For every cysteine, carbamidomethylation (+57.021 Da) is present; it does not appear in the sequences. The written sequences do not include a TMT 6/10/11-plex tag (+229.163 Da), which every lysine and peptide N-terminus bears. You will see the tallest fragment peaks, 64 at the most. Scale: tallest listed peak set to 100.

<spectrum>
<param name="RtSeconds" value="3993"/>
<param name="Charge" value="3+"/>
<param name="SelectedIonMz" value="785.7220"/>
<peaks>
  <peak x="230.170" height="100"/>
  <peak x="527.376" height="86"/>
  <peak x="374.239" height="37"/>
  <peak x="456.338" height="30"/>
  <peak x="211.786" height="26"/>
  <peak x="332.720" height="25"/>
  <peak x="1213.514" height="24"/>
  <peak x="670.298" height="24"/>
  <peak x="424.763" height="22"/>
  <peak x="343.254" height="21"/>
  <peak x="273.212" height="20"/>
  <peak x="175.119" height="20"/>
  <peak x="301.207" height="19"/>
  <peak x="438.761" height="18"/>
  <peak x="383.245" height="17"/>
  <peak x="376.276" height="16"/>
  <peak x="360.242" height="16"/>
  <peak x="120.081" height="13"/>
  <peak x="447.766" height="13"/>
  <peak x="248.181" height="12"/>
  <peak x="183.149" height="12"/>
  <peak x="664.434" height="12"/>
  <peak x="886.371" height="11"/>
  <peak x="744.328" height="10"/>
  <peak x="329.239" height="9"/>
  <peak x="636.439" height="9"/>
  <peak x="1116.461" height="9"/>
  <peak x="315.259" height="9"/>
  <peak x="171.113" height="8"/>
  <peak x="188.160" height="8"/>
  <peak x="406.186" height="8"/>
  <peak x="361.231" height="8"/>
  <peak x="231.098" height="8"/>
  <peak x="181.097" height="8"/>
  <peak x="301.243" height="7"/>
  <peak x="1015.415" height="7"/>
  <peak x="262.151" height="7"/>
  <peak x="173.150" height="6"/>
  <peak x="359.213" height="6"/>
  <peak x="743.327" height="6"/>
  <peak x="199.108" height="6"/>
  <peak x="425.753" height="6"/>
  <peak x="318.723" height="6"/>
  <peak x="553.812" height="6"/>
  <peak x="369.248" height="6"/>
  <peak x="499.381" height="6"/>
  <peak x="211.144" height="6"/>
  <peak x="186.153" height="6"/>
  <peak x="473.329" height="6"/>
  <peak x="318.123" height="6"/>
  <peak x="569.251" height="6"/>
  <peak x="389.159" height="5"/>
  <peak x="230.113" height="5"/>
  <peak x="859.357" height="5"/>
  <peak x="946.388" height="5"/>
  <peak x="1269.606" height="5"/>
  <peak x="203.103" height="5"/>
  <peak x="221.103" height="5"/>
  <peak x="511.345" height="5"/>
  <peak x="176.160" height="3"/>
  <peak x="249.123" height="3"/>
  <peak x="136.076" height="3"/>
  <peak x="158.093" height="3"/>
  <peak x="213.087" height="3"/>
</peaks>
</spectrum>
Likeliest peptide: ILAHTEFTPTETDTYACR
Estimated confidence: 0.99
Error: +1.1 ppm
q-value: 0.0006
Source protein: Beta-2-microglobulin (B2m, P01887)
Residues: 84-101
Protein's organism: Mus musculus
Precursor neutral mass: 2354.144 Da
Residues the ladder does not order: F7-T8, T12-D13, A16-C17
Ion assignments:
ion	m/z
y1	175.119
y3	406.186
y4	569.251
y5	670.298
y7	886.371
y8	1015.415
y9	1116.461
y10	1213.514
b1	343.254
b2	456.338
b3	527.376
b4	664.434
b4^2	332.720
b5^2	383.245
b6^2	447.766
y1-NH3	158.093
y2-NH3	318.123
y3-NH3	389.159
b5-H2O^2	374.239
b6-H2O^2	438.761
a1	315.259
a3	499.381
a4	636.439
int TP-CO	171.113
int TP-H2O	181.097
int TP	199.108
int TE-CO	203.103
int TE-H2O	213.087
int TE	231.098
int FT	249.123
F immonium	120.081
Y immonium	136.076
intact tag	230.170

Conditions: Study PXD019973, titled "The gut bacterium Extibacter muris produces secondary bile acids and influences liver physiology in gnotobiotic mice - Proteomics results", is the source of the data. The sample was taken from Mus musculus. Sample conditions: material: liver. The proteins had been digested by trypsin. Instrument | Q Exactive HF.